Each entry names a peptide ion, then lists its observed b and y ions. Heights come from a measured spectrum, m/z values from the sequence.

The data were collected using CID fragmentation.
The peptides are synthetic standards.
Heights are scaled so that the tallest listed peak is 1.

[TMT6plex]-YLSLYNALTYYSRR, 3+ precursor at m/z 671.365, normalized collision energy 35
• 331.220 → 0.04 (y(2))
• 372.693 → 0.09 (y(5)(2+))
• 393.234 → 0.13 (b(1))
• 418.252 → 0.05 (y(3))
• 423.217 → 0.12 (y(6)(2+))
• 479.759 → 0.06 (y(7)(2+))
• 506.318 → 0.21 (b(2))
• 515.277 → 0.10 (y(8)(2+))
• 572.299 → 0.17 (y(9)(2+))
• 581.315 → 0.40 (y(4))
• 593.350 → 0.19 (b(3))
• 653.831 → 0.26 (y(10)(2+))
• 706.434 → 0.71 (b(4))
• 710.373 → 0.08 (y(11)(2+))
• 744.379 → 0.16 (y(5))
• 753.889 → 0.25 (y(12)(2+))
• 810.431 → 0.48 (y(13)(2+))
• 845.426 → 0.22 (y(6))
• 869.497 → 0.30 (b(5))
• 919.488 → 1.00 (b(13)(2+))
• 958.510 → 0.03 (y(7))
• 983.540 → 0.17 (b(6))
• 1054.577 → 0.21 (b(7))
• 1167.661 → 0.06 (b(8))
• 1268.709 → 0.03 (b(9))

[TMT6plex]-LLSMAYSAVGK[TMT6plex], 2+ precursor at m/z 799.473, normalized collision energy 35
• 343.254 → 0.58 (b(1))
• 376.276 → 0.25 (y(1))
• 433.297 → 0.82 (y(2))
• 456.338 → 0.56 (b(2))
• 532.366 → 0.50 (y(3))
• 543.370 → 0.51 (b(3))
• 571.807 → 0.02 (y(9)(2+))
• 603.403 → 0.38 (y(4))
• 628.350 → 0.03 (y(10)(2+))
• 674.411 → 0.63 (b(4))
• 690.435 → 0.80 (y(5))
• 745.448 → 1.00 (b(5))
• 853.498 → 0.87 (y(6))
• 908.511 → 0.54 (b(6))
• 924.535 → 0.72 (y(7))
• 995.543 → 0.36 (b(7))
• 1055.576 → 0.41 (y(8))
• 1066.580 → 0.30 (b(8))
• 1142.608 → 0.84 (y(9))
• 1165.649 → 0.46 (b(9))
• 1222.670 → 0.15 (b(10))
• 1255.692 → 0.63 (y(10))

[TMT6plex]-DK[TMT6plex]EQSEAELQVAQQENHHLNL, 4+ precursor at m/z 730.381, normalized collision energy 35
• 345.197 → 0.04 (b(1))
• 416.252 → 0.06 (b(3)(2+))
• 480.282 → 0.07 (b(4)(2+))
• 496.288 → 0.03 (y(4))
• 502.749 → 0.01 (y(8)(2+))
• 523.798 → 0.04 (b(5)(2+))
• 558.285 → 0.04 (y(14)(3+))
• 566.778 → 0.03 (y(9)(2+))
• 588.319 → 0.24 (b(6)(2+))
• 602.297 → 0.06 (y(10)(2+))
• 623.838 → 0.13 (b(7)(2+))
• 624.978 → 0.12 (y(16)(3+))
• 633.347 → 0.04 (y(5))
• 651.831 → 0.04 (y(11)(2+))
• 688.359 → 0.64 (b(8)(2+))
• 702.455 → 0.37 (b(2))
• 744.901 → 0.25 (b(9)(2+))
• 747.390 → 0.04 (y(6))
• 772.402 → 0.03 (y(13)(2+))
• 808.930 → 1.00 (b(10)(2+))
• 836.924 → 0.01 (y(14)(2+))
• 854.098 → 0.72 (b(18)(3+))
• 858.464 → 0.25 (b(11)(2+))
• 858.775 → 0.28 (y(20)(3+))
• 872.442 → 0.01 (y(15)(2+))
• 876.432 → 0.09 (y(7))
• 891.793 → 0.22 (b(19)(3+))
• 893.983 → 0.30 (b(12)(2+))
• 929.807 → 0.04 (b(20)(3+))
• 958.012 → 0.12 (b(13)(2+))
• 959.556 → 0.03 (b(4))
• 980.480 → 0.01 (y(17)(2+))
• 1004.491 → 0.06 (y(8))
• 1022.042 → 0.03 (b(14)(2+))
• 1086.563 → 0.03 (b(15)(2+))
• 1132.549 → 0.04 (y(9))
• 1143.584 → 0.03 (b(16)(2+))
• 1203.587 → 0.09 (y(10))
• 1212.114 → 0.03 (b(17)(2+))
• 1302.655 → 0.03 (y(11))

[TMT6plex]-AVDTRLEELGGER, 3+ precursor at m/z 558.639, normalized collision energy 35
• 507.793 → 0.01 (b(7)(2+))
• 515.303 → 0.46 (b(3))
• 531.289 → 0.02 (y(5))
• 572.314 → 0.02 (b(8)(2+))
• 580.307 → 1.00 (y(10)(2+))
• 660.331 → 0.01 (y(6))
• 750.399 → 0.04 (b(12)(2+))

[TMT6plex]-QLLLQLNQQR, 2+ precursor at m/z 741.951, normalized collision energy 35
• 303.178 → 0.06 (y(2))
• 358.229 → 0.97 (b(1))
• 431.236 → 0.09 (y(3))
• 450.257 → 0.03 (y(7)(2+))
• 471.313 → 0.85 (b(2))
• 545.279 → 0.32 (y(4))
• 584.397 → 1.00 (b(3))
• 658.363 → 0.31 (y(5))
• 697.481 → 0.62 (b(4))
• 786.422 → 0.46 (y(6))
• 825.540 → 0.53 (b(5))
• 899.506 → 0.59 (y(7))
• 938.624 → 0.24 (b(6))
• 1012.590 → 0.33 (y(8))
• 1052.667 → 0.12 (b(7))
• 1125.674 → 0.27 (y(9))
• 1180.725 → 0.05 (b(8))
• 1308.784 → 0.08 (b(9))

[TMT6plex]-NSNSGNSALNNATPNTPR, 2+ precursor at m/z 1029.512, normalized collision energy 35
• 344.213 → 0.10 (b(1))
• 373.219 → 0.04 (y(3))
• 431.245 → 0.09 (b(2))
• 487.262 → 0.02 (y(4))
• 545.288 → 0.18 (b(3))
• 549.289 → 0.02 (y(10)(2+))
• 584.315 → 1.00 (y(5))
• 632.320 → 0.12 (b(4))
• 685.363 → 0.24 (y(6))
• 689.342 → 0.11 (b(5))
• 756.400 → 0.21 (y(7))
• 757.371 → 0.06 (y(15)(2+))
• 803.385 → 0.28 (b(6))
• 870.443 → 0.24 (y(8))
• 890.417 → 0.22 (b(7))
• 961.454 → 0.34 (b(8))
• 984.486 → 0.38 (y(9))
• 1074.538 → 0.30 (b(9))
• 1097.570 → 0.24 (y(10))
• 1168.607 → 0.17 (y(11))
• 1188.581 → 0.22 (b(10))
• 1255.639 → 0.28 (y(12))
• 1302.624 → 0.22 (b(11))
• 1369.682 → 0.08 (y(13))
• 1373.661 → 0.30 (b(12))
• 1426.703 → 0.19 (y(14))
• 1474.708 → 0.71 (b(13))
• 1513.735 → 0.18 (y(15))
• 1627.778 → 0.08 (y(16))
• 1685.804 → 0.07 (b(15))
• 1714.810 → 0.16 (y(17))
• 1786.852 → 0.06 (b(16))
• 1883.905 → 0.04 (b(17))

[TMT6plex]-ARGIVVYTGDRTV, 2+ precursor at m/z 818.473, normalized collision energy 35
• 301.207 → 0.06 (b(1))
• 375.235 → 0.47 (y(3))
• 413.279 → 0.06 (b(6)(2+))
• 457.308 → 0.10 (b(2))
• 494.811 → 0.04 (b(7)(2+))
• 514.330 → 0.04 (b(3))
• 545.335 → 0.04 (b(8)(2+))
• 547.283 → 0.04 (y(5))
• 573.845 → 0.02 (b(9)(2+))
• 627.414 → 0.04 (b(4))
• 631.359 → 0.33 (b(10)(2+))
• 648.331 → 0.04 (y(6))
• 668.373 → 0.04 (y(12)(2+))
• 709.409 → 0.55 (b(11)(2+))
• 726.482 → 0.10 (b(5))
• 759.933 → 0.18 (b(12)(2+))
• 811.394 → 0.04 (y(7))
• 825.551 → 0.10 (b(6))
• 910.463 → 0.08 (y(8))
• 988.614 → 0.12 (b(7))
• 1009.531 → 0.08 (y(9))
• 1089.662 → 0.06 (b(8))
• 1122.615 → 0.04 (y(10))
• 1146.683 → 0.04 (b(9))
• 1179.637 → 0.31 (y(11))
• 1261.710 → 1.00 (b(10))

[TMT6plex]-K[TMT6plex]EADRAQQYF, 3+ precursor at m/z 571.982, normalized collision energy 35
• 166.086 → 0.04 (y(1))
• 294.218 → 0.05 (b(1)(2+))
• 329.150 → 0.15 (y(2))
• 358.739 → 0.40 (b(2)(2+))
• 394.258 → 0.09 (b(3)(2+))
• 451.771 → 0.67 (b(4)(2+))
• 457.208 → 0.15 (y(3))
• 499.738 → 0.04 (y(8)(2+))
• 529.822 → 0.18 (b(5)(2+))
• 564.259 → 0.04 (y(9)(2+))
• 565.340 → 0.05 (b(6)(2+))
• 629.369 → 0.38 (b(7)(2+))
• 693.399 → 1.00 (b(8)(2+))
• 774.930 → 0.45 (b(9)(2+))
• 812.405 → 0.27 (y(6))
• 902.535 → 0.05 (b(4))
• 927.432 → 0.04 (y(7))
• 998.469 → 0.07 (y(8))
• 1127.512 → 0.04 (y(9))
• 1129.673 → 0.02 (b(6))

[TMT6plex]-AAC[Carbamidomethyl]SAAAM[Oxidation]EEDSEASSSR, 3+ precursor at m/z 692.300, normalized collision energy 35
• 262.151 → 0.08 (y(2))
• 301.207 → 0.10 (b(1))
• 318.651 → 0.03 (y(6)(2+))
• 349.183 → 0.36 (y(3))
• 362.167 → 0.03 (y(7)(2+))
• 372.244 → 0.08 (b(2))
• 436.215 → 0.59 (y(4))
• 507.252 → 0.36 (y(5))
• 532.275 → 0.10 (b(3))
• 548.723 → 0.13 (y(10)(2+))
• 619.307 → 0.44 (b(4))
• 622.241 → 0.10 (y(11)(2+))
• 636.295 → 1.00 (y(6))
• 657.759 → 0.23 (y(12)(2+))
• 723.327 → 0.13 (y(7))
• 728.796 → 0.08 (y(14)(2+))
• 761.381 → 0.21 (b(6))
• 832.418 → 0.28 (b(7))
• 838.354 → 0.23 (y(8))
• 852.328 → 0.08 (y(16)(2+))
• 887.846 → 0.08 (y(17)(2+))
• 967.396 → 0.18 (y(9))
• 979.454 → 0.10 (b(8))
• 1096.439 → 0.13 (y(10))
• 1108.496 → 0.05 (b(9))
• 1243.474 → 0.05 (y(11))
• 1352.566 → 0.03 (b(11))

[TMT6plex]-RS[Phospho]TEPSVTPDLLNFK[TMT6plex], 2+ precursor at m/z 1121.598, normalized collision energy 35
• 376.276 → 0.21 (y(1))
• 386.271 → 0.07 (b(1))
• 523.344 → 0.12 (y(2))
• 533.760 → 0.01 (b(7)(2+))
• 538.321 → 0.03 (y(7)(2+))
• 584.284 → 0.01 (b(8)(2+))
• 588.845 → 0.01 (y(8)(2+))
• 632.810 → 0.02 (b(9)(2+))
• 637.387 → 0.14 (y(3))
• 638.379 → 0.05 (y(9)(2+))
• 654.317 → 0.02 (b(3))
• 681.895 → 0.02 (y(10)(2+))
• 690.324 → 0.01 (b(10)(2+))
• 730.422 → 0.05 (y(11)(2+))
• 750.471 → 0.11 (y(4))
• 783.360 → 0.30 (b(4))
• 803.408 → 0.02 (b(12)(2+))
• 845.467 → 0.16 (y(13)(2+))
• 860.429 → 0.03 (b(13)(2+))
• 863.555 → 1.00 (y(5))
• 880.413 → 0.05 (b(5))
• 933.964 → 0.20 (b(14)(2+))
• 967.445 → 0.05 (b(6))
• 978.582 → 0.08 (y(6))
• 1066.513 → 0.24 (b(7))
• 1075.635 → 0.83 (y(7))
• 1167.561 → 0.05 (b(8))
• 1176.683 → 0.39 (y(8))
• 1264.614 → 0.06 (b(9))
• 1275.751 → 0.09 (y(9))
• 1362.783 → 0.07 (y(10))
• 1379.641 → 0.43 (b(10))
• 1459.836 → 0.73 (y(11))
• 1492.725 → 0.03 (b(11))
• 1588.878 → 0.07 (y(12))
• 1605.809 → 0.04 (b(12))
• 1689.926 → 0.06 (y(13))
• 1719.852 → 0.05 (b(13))
• 1856.924 → 0.03 (y(14))
• 1866.920 → 0.06 (b(14))

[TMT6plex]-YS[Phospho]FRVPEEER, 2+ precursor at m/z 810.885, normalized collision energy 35
• 304.162 → 1.00 (y(2))
• 393.234 → 0.20 (b(1))
• 433.204 → 0.56 (y(3))
• 457.738 → 0.02 (y(7)(2+))
• 481.739 → 0.04 (b(5)(2+))
• 530.265 → 0.01 (b(6)(2+))
• 531.272 → 0.05 (y(8)(2+))
• 560.232 → 0.06 (b(2))
• 562.247 → 0.04 (y(4))
• 594.786 → 0.02 (b(7)(2+))
• 614.772 → 0.02 (y(9)(2+))
• 659.299 → 1.00 (y(5))
• 707.300 → 0.32 (b(3))
• 723.829 → 0.16 (b(9)(2+))
• 758.368 → 0.42 (y(6))
• 863.401 → 0.26 (b(4))
• 914.469 → 0.11 (y(7))
• 962.470 → 0.66 (b(5))
• 1059.523 → 0.01 (b(6))
• 1061.537 → 0.45 (y(8))
• 1188.565 → 0.31 (b(7))
• 1228.536 → 0.10 (y(9))
• 1317.608 → 0.60 (b(8))
• 1446.650 → 0.25 (b(9))

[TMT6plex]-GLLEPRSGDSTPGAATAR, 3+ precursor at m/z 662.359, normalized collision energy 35
• 287.192 → 0.02 (b(1))
• 372.704 → 0.02 (y(8)(2+))
• 400.276 → 0.06 (b(2))
• 416.220 → 0.01 (y(9)(2+))
• 418.241 → 0.01 (y(4))
• 448.282 → 0.03 (b(6)(2+))
• 513.360 → 0.27 (b(3))
• 546.299 → 0.02 (y(6))
• 577.822 → 0.33 (b(9)(2+))
• 621.338 → 0.03 (b(10)(2+))
• 623.810 → 0.01 (y(13)(2+))
• 642.402 → 1.00 (b(4))
• 643.352 → 0.38 (y(7))
• 671.862 → 1.00 (b(11)(2+))
• 744.400 → 0.02 (y(8))
• 748.899 → 0.02 (b(13)(2+))
• 784.418 → 0.05 (b(14)(2+))
• 793.400 → 0.04 (y(16)(2+))
• 819.936 → 0.05 (b(15)(2+))
• 831.432 → 0.42 (y(9))
• 849.942 → 0.01 (y(17)(2+))
• 870.460 → 0.04 (b(16)(2+))
• 905.978 → 0.04 (b(17)(2+))
• 1003.480 → 0.02 (y(11))
• 1090.512 → 0.05 (y(12))